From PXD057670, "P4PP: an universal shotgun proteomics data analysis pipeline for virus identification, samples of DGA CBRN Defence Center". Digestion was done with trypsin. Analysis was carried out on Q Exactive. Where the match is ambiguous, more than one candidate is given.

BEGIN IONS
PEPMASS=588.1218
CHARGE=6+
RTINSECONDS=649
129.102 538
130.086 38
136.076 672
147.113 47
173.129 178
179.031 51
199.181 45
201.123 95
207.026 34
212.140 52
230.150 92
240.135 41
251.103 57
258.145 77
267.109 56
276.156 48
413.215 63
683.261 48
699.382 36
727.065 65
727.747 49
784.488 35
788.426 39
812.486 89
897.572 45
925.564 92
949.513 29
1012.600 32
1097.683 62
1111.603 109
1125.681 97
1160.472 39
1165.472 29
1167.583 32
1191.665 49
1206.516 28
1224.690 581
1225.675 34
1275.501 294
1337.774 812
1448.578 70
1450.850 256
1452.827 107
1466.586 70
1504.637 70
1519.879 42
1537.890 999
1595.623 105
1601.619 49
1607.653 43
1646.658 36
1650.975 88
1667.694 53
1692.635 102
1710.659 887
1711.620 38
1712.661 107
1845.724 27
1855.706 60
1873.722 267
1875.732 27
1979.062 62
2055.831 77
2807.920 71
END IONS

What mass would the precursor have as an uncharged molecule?
3522.687 Da, i.e. (m/z − 1.00728) × 6.

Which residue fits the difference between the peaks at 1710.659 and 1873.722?
The separation is 163.063, consistent with tyrosine (Y) at residue mass 163.063.

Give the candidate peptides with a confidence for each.
CCTKPESERMPCTEDYLSLILNRLCVLHEK
Est. probability: 99%
Not ruled out: n/a

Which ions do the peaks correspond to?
{"y(1)-18": 129.10, "y(1)-17": 130.09, "Imm-Y": 136.08, "y(1)": 147.11, "int LS-28": 173.13, "a(2)": 179.03, "int LS": 201.12, "b(2)": 207.03, "int TK-18": 212.14, "int TK": 230.15, "y(2)-18": 258.15, "int HE": 267.11, "y(2)": 276.16, "y(3)": 413.22, "y(9)": 1111.60, "b(10)": 1165.47, "y(10)": 1224.69, "y(11)": 1337.77, "b(13)-18": 1448.58, "y(12)": 1450.85, "b(13)": 1466.59, "y(13)-18": 1519.88, "y(13)": 1537.89, "b(14)": 1595.62, "y(14)": 1650.98, "b(15)-18": 1692.64, "b(15)": 1710.66, "a(16)": 1845.72, "b(16)-18": 1855.71, "b(16)": 1873.72, "b(18)-18": 2055.83}

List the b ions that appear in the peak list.
b2, b10, b13, b14, b15 and b16.